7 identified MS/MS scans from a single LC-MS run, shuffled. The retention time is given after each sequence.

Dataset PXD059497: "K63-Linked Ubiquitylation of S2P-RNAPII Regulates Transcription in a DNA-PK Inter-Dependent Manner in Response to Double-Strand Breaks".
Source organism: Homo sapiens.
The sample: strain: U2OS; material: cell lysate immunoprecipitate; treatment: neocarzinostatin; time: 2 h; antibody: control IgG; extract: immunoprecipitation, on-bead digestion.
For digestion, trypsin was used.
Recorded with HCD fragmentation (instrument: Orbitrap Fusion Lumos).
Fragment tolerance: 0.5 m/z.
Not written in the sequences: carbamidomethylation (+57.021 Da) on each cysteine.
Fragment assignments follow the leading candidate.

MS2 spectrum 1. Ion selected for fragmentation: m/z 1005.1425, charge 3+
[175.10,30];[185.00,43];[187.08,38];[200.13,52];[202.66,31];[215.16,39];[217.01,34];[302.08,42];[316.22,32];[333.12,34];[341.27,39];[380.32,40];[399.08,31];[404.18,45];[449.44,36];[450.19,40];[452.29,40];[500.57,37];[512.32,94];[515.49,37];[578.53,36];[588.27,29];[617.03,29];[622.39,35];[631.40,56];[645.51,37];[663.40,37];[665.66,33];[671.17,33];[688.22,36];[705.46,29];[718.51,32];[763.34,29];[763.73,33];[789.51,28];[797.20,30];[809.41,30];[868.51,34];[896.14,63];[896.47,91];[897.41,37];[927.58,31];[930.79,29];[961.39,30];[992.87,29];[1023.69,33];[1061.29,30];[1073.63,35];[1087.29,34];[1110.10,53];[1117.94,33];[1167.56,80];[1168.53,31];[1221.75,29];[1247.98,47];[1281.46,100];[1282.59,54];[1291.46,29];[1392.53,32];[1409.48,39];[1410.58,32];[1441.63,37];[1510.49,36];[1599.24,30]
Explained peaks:
175.10 y1
200.13 a2
316.22 b5++
380.32 b7++
450.19 y4
588.27 b11++
631.40 b5
688.22 b6 or b13++
705.46 y13++
809.41 y7
896.47 y8
897.41 y8 isotope
1073.63 b10
1167.56 y11 or b22++
1281.46 y12
1409.48 y13
1410.58 y13 isotope
1510.49 y14
Top hit: NLKFQGASNLTLSETQNGDVSEETMGSR (0.99)
Eluted at 40.6 min

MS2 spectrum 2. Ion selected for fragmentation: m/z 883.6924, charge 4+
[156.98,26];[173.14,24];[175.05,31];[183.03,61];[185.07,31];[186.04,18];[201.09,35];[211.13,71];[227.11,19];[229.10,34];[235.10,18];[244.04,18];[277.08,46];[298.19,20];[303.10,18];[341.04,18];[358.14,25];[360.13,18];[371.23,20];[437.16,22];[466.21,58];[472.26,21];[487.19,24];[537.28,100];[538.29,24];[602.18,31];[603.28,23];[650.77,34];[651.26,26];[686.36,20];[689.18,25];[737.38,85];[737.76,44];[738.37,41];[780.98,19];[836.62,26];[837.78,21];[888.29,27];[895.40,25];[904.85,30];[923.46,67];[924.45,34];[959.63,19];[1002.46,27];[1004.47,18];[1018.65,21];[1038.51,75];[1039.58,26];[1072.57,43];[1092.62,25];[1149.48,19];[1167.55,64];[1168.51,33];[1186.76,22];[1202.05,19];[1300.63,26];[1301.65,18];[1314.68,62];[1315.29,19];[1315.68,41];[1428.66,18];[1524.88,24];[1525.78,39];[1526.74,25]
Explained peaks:
175.05 y1
303.10 y2
360.13 b4
466.21 y3
537.28 y4
538.29 y4 isotope
650.77 b13++
686.36 b14++
737.38 y6
888.29 b9
895.40 b18-H2O++
904.85 b18++
923.46 y8
924.45 y8 isotope
1004.47 b20++
1038.51 y9
1039.58 y9 isotope
1072.57 b11
1167.55 y10
1168.51 y10 isotope
1300.63 b13
1301.65 b13 isotope
1314.68 y11
1524.88 y13 or b30-H2O++
Top hit: SGSKDGKDLLALDAFSSDSIPLFEDSVSLAYQR (0.99)
Eluted at 83.4 min

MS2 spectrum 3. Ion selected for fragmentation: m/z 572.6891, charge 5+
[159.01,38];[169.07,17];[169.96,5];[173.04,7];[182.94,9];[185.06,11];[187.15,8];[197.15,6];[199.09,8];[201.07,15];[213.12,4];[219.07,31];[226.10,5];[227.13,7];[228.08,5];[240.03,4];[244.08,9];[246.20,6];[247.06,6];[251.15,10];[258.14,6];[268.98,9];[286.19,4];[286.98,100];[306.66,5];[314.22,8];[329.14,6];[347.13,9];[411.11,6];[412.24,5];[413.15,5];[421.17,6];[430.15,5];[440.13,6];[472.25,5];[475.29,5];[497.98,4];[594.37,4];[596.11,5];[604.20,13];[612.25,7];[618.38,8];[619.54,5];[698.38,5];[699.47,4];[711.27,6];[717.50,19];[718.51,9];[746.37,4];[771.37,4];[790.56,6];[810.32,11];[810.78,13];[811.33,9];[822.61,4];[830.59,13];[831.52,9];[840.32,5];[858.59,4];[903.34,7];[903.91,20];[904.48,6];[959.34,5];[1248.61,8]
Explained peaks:
159.01 imm(W)
219.07 a2
246.20 y2
347.13 y3
475.29 y4
604.20 y5
717.50 y6
718.51 y6 isotope
746.37 y12++
771.37 b6
810.78 y14++
830.59 y7
831.52 y7 isotope
840.32 b7-H2O
903.91 y15++
1248.61 y10
Top hit: FVIHCNSPVWGADKCEELLEKTVK (0.99)
Eluted at 46.9 min

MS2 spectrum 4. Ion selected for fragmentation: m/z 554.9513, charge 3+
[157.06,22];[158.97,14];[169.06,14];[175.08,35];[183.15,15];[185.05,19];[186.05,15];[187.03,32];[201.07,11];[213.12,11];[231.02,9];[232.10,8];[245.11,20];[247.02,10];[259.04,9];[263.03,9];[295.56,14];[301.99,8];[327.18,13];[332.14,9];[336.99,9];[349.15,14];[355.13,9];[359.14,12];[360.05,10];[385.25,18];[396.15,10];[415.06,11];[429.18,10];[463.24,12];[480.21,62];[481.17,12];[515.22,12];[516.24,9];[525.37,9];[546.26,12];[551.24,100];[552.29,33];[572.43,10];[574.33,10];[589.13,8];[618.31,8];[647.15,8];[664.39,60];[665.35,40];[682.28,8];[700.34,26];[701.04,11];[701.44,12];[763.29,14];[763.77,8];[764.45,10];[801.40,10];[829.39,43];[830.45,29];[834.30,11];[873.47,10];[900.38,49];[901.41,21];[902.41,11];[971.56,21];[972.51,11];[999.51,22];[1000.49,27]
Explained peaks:
157.06 y1-H2O
175.08 y1
245.11 y2-NH3
332.14 y3-NH3
349.15 y3
480.21 y4
481.17 y4 isotope
515.22 b4
546.26 y10++
551.24 y5
552.29 y5 isotope
664.39 y6
682.28 b6-H2O
700.34 b6
829.39 b7
830.45 b7 isotope
900.38 b8
901.41 b8 isotope
999.51 b9
Top hit: VRMQGQEAVLAMSSR (0.99)
Eluted at 20.5 min

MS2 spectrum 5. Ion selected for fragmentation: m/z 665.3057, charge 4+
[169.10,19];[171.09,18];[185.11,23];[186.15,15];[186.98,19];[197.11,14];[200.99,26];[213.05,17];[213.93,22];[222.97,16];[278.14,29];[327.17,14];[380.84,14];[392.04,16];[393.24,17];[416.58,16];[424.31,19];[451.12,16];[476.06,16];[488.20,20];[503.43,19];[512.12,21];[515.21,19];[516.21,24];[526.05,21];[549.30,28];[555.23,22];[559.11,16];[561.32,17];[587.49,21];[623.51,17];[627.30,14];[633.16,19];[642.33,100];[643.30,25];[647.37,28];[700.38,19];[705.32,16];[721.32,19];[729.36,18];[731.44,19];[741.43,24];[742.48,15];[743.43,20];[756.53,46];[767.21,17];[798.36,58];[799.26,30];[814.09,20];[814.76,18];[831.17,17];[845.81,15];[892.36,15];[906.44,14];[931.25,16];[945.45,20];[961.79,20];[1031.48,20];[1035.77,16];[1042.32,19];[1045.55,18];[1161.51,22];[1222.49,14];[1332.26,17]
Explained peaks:
278.14 y2
392.04 y3
488.20 a5
516.21 b5
555.23 y4
642.33 y5
643.30 y5 isotope
647.37 b11-H2O++
721.32 b12++
741.43 y6
742.48 y6 isotope
756.53 b13++
798.36 y7
799.26 y7 isotope
814.09 b14++
931.25 b16++
Top hit: KDSGQYEKDFLEADAYGVSYNMK (0.99)
Eluted at 46.7 min

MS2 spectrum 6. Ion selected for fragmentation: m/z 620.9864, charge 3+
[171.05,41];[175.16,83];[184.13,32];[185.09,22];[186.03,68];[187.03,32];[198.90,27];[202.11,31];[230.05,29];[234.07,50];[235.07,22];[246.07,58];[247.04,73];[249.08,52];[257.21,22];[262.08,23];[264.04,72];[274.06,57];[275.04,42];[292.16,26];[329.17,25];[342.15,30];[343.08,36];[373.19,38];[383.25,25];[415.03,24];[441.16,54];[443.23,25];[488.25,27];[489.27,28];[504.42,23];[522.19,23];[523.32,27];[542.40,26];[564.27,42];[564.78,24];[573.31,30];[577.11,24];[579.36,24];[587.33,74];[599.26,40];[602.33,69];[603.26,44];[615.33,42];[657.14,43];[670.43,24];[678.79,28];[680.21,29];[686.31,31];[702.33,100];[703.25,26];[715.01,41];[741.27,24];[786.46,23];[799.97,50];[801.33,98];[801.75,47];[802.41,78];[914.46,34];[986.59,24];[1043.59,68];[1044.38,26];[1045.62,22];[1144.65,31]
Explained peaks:
175.16 y1
257.21 y2-NH3
264.04 a2
274.06 y2
292.16 b2
488.25 b4-H2O
489.27 b4-NH3
573.31 y11++
587.33 y5
615.33 prec-H2O+++
678.79 y13++
702.33 y6
703.25 y6 isotope
801.33 y7
986.59 y9
1043.59 y10
1144.65 y11
Top hit: QYVDNPTGGKVDEALVR (0.99)
Eluted at 21.4 min

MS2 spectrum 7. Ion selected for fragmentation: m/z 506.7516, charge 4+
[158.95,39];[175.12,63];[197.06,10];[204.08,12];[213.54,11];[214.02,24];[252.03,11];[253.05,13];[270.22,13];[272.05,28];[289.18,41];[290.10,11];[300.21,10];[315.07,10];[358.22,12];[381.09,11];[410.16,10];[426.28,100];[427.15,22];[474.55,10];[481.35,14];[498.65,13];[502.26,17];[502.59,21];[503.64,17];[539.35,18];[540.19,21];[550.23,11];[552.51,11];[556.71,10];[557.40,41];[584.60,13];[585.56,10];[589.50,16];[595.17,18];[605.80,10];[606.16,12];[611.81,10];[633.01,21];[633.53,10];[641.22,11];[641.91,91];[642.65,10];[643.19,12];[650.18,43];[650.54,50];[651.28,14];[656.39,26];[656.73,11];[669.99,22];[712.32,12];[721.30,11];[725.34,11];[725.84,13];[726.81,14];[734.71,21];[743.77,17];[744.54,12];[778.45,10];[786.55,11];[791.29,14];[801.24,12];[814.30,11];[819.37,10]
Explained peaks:
158.95 imm(W)
175.12 y1
289.18 y2
426.28 y3
427.15 y3 isotope
539.35 y4
650.54 b10++
656.39 y10++
725.34 y5
Top hit: QLRWEAERDDWLHNR (0.99)
Eluted at 26.5 min